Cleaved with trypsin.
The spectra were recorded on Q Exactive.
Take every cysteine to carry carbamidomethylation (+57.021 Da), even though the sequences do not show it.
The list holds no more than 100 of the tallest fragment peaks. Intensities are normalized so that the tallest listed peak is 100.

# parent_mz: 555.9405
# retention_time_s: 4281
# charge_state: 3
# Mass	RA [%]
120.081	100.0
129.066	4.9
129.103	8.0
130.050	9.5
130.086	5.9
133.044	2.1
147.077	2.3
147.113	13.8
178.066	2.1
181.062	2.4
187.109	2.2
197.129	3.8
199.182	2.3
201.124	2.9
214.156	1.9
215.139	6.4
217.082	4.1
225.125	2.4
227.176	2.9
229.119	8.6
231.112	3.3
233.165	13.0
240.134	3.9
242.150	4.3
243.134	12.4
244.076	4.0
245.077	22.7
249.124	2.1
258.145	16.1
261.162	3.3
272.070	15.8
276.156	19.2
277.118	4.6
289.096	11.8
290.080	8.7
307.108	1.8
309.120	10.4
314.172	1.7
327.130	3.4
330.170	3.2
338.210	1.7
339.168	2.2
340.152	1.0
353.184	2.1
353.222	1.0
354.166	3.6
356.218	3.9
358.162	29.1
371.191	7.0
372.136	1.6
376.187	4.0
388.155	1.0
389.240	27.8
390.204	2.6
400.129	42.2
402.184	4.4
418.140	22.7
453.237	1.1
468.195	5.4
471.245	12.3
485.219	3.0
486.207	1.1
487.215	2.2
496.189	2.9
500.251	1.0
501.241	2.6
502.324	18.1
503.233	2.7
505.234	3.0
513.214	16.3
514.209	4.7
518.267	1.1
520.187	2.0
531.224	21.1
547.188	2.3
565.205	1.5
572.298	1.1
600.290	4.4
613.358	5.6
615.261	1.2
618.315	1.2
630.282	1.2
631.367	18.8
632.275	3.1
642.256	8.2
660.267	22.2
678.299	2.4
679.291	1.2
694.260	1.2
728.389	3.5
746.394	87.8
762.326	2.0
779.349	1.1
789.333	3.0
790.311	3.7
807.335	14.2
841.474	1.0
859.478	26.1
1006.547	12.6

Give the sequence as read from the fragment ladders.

The precursor ion (m/z 555.9405, charge 3+) has a neutral mass of 1664.800 Da.

y ladder as read from the C-terminus, with water plus a proton (19.018) as the base:
y1 147.113: +128.095 = K
y2 276.156: +129.043 = E
y3 389.240: +113.084 = L/I
y4 502.324: +113.084 = L/I
y5 631.367: +129.043 = E
y6 746.394: +115.027 = D
y7 859.478: +113.084 = L/I
y8 1006.547: +147.069 = F
Last y -> MH+ (whole peptide): 659.26 = an unread stretch

b series, read from the N-terminus, beginning at a proton (1.007):
b2 290.080: +289.073 = tentatively C(+57.02) + E, order unknown
b3 418.140: +128.060 = Q
b4 531.224: +113.084 = L/I
b5 660.267: +129.043 = E
b6 807.335: +147.068 = F

Partial sequence: [289.073]QLEFLDELLEK. L is written for L/I.

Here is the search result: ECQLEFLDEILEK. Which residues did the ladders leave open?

EC[+57.0215] accounts for the 289.073 gap (calc. 289.073).
Peptide mass: 1664.797 Da (calculated).

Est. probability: 99%
Explained peaks: imm. F = 120.081, y1-H2O = 129.103, y1-NH3 = 130.086, imm. C(cam) = 133.044, y1 = 147.113, internal-IL-CO = 199.182, internal-LD-CO = 201.124, internal-QL-CO = 214.156, internal-LE-CO = 215.139, internal-DE-CO = 217.082, internal-LE-H2O = 225.125, internal-IL = 227.176, internal-LD = 229.119, internal-FL-CO = 233.165, internal-QL = 242.150, internal-LE = 243.134, internal-DE = 245.077, internal-EF-CO = 249.124, y2-H2O = 258.145, internal-FL = 261.162, b2-H2O = 272.070, y2 = 276.156, internal-EF = 277.118, internal-CQ = 289.096, b2 = 290.080, internal-EIL-H2O = 338.210, internal-LDE-H2O = 340.152, internal-QLE-H2O = 353.184, internal-EIL = 356.218, internal-LDE = 358.162, internal-QLE = 371.191, internal-FLD = 376.187, y3 = 389.240, internal-LEF = 390.204, b3-H2O = 400.129, internal-CQL = 402.184, b3 = 418.140, internal-LDEI = 471.245, y4 = 502.324, a4 = 503.233, internal-EFLD = 505.234, b4-H2O = 513.214, b4-H2O 13C = 514.209, internal-QLEF = 518.267, b4 = 531.224, y5-H2O = 613.358, y5 = 631.367, a5 = 632.275, b5-H2O = 642.256, b5 = 660.267, y6-H2O = 728.389, y6 = 746.394, a6 = 779.349, b6-NH3 = 790.311, b6 = 807.335, y7-H2O = 841.474, y7 = 859.478, y8 = 1006.547